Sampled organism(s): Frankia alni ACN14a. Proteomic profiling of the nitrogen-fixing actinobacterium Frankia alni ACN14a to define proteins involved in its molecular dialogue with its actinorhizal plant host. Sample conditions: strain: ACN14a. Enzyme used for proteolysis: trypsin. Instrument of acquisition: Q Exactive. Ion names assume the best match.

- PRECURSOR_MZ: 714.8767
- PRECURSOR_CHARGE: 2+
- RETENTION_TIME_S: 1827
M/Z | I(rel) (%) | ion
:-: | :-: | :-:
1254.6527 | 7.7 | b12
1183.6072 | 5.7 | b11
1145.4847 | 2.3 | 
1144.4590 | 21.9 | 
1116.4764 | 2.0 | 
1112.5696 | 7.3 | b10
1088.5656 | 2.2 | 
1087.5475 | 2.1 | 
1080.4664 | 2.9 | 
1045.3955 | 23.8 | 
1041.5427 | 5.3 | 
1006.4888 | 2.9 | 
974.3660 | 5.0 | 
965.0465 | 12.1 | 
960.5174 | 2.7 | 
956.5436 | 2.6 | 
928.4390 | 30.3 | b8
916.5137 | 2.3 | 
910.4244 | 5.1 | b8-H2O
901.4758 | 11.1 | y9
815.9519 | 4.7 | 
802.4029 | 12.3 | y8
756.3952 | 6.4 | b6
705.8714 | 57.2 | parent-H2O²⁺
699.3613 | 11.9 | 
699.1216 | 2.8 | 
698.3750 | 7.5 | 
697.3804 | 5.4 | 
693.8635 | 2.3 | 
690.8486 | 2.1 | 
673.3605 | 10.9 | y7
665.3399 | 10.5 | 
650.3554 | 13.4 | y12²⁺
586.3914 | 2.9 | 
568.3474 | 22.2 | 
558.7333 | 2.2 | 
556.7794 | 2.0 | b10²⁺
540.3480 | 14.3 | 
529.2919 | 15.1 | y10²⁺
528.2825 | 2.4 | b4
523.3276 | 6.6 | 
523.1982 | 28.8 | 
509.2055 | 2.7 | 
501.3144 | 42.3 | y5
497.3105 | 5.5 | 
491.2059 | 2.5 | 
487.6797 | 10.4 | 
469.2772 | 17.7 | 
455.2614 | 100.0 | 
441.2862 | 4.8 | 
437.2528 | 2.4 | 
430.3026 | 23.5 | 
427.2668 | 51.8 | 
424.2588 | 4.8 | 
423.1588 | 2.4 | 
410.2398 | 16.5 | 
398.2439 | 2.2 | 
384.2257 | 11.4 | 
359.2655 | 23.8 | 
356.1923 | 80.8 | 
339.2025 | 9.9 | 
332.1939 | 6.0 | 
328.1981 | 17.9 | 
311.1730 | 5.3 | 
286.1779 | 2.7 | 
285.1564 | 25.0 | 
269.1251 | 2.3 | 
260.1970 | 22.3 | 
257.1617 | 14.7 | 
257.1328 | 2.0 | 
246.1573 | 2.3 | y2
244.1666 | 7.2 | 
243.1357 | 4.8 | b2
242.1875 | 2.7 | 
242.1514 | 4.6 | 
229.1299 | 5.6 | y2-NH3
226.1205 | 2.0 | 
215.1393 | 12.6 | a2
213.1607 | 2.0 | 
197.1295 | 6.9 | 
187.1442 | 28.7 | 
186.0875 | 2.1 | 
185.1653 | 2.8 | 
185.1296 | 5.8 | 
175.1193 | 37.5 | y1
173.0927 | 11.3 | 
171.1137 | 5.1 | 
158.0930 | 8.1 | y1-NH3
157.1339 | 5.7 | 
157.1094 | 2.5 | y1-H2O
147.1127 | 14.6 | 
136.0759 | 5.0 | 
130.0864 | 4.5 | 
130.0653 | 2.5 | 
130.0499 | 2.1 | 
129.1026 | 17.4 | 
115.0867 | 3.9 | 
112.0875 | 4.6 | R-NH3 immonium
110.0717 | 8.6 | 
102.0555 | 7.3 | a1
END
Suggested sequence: ELERVEGDLAAAR
Match probability: 99%
Calculated mass: 1427.7369 Da
Error: +1.4 ppm
Bond coverage: 10 of 12
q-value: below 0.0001
Species: Frankia alni